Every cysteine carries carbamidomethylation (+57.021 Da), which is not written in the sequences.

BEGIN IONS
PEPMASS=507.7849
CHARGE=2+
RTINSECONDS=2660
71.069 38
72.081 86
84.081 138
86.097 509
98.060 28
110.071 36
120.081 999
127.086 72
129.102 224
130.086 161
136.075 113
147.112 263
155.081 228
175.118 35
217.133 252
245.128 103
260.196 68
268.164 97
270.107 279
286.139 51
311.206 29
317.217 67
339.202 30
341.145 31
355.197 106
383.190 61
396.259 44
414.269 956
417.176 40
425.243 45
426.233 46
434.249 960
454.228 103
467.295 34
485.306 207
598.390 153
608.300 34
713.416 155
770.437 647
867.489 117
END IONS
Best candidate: FPGDIAPGLK
Confidence: very strong
PTMs: none
Monoisotopic mass: 1013.5546 Da
Bond coverage: 9 of 9
Precursor neutral mass: 1013.555 Da
Residues whose order the peaks leave open: none
Ions assigned:
84.081 imm K-NH3
86.097 imm L/I
120.081 imm F
127.086 int(PG-CO)
129.102 y1-H2O
130.086 y1-NH3
147.112 y1
155.081 int(PG)
217.133 a2
245.128 b2
260.196 y2
268.164 int(PGL)
270.107 int(PGD)
286.139 int(GDI)
317.217 y3
339.202 int(IAPG)
383.190 int(PGDI)
396.259 y4-H2O
414.269 y4
417.176 b4
425.243 y9-H2O 2+
434.249 y9 2+
454.228 int(PGDIA)
485.306 y5
598.390 y6
713.416 y7
770.437 y8
867.489 y9

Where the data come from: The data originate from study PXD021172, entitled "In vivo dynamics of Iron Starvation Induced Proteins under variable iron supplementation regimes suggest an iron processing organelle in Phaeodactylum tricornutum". The origin of the sample is Phaeodactylum tricornutum. Protease for the digest: trypsin. Acquired on Q Exactive Plus.